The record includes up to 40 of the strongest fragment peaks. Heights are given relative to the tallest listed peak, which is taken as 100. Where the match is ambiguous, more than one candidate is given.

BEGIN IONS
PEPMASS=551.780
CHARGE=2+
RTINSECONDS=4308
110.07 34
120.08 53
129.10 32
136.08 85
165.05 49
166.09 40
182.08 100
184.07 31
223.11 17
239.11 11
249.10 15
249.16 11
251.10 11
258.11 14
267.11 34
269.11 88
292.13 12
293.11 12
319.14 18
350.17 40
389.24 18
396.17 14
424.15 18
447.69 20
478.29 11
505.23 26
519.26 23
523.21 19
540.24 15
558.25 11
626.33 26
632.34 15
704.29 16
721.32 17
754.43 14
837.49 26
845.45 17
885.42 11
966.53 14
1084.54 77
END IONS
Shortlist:
* QEVNISLHY, probability 0.99
PTMs: none
Chemical formula: C49H75N13O16
Matched intensity: 27%
Protein match: Tumor necrosis factor ligand superfamily member 4 (TNFSF4, P23510)
Protein's organism: Homo sapiens
Identified fragments:
  182.08 y1
  136.08 immonium Y
  110.07 immonium H
  519.26 y4
  319.14 y2
  845.45 y7
  632.34 y5
  258.11 b2

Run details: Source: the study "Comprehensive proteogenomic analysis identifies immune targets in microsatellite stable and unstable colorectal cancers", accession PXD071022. The sample was sourced from Homo sapiens. Experimental condition: material: primary tumor tissue (sigmoid colon); clinical group: colon adenocarcinoma; extract: HLA class I peptides (W6/32 immunoprecipitation). Was there a digestion step? No, the peptides were measured without protease treatment. Run on Orbitrap Ascend.